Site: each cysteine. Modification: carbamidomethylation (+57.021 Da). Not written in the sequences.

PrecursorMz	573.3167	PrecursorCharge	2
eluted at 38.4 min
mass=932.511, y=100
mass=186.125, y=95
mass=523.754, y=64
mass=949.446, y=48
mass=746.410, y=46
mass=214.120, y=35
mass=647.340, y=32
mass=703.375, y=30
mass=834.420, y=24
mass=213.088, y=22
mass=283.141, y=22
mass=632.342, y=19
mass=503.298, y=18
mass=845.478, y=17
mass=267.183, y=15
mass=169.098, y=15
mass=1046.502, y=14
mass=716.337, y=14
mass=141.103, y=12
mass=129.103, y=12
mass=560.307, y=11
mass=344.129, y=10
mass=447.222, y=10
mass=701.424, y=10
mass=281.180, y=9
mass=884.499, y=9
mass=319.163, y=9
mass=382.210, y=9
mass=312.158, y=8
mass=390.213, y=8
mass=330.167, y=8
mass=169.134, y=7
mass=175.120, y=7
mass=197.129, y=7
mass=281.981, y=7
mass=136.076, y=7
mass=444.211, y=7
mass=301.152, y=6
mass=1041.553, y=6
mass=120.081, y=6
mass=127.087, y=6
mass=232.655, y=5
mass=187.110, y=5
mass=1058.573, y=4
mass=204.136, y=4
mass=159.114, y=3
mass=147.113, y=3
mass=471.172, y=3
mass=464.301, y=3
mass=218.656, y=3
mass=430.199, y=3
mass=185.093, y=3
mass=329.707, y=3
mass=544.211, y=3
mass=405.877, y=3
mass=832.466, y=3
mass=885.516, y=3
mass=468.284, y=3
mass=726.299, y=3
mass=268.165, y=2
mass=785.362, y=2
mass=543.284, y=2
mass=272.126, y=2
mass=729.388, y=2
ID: NVSVVSLQDGK - high, 99%
PTMs: none
Elemental formula: C48H84N14O18
Calculated mass: 1144.6088 Da
Precursor mass error: +8.8 ppm
Matched intensity: 48%
Species: Homo sapiens
Measured neutral mass: 1144.619 Da
Stretches of unproven order: N1-V2
Labelled peaks: 129.103 [y1-H2O] | 147.113 [y1] | 186.125 [a2] | 187.110 [y2-NH3] | 204.136 [y2] | 214.120 [b2] | 283.141 [b3-H2O] | 301.152 [b3] | 319.163 [y3] | 382.210 [b4-H2O] | 430.199 [y4-NH3] | 444.211 [internal SLQD] | 447.222 [y4] | 543.284 [y5-NH3] | 560.307 [y5] | 647.340 [y6] | 729.388 [y7-NH3] | 746.410 [y7] | 845.478 [y8] | 932.511 [y9]

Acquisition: Taxonomy: Homo sapiens. Fragmentation was done with HCD.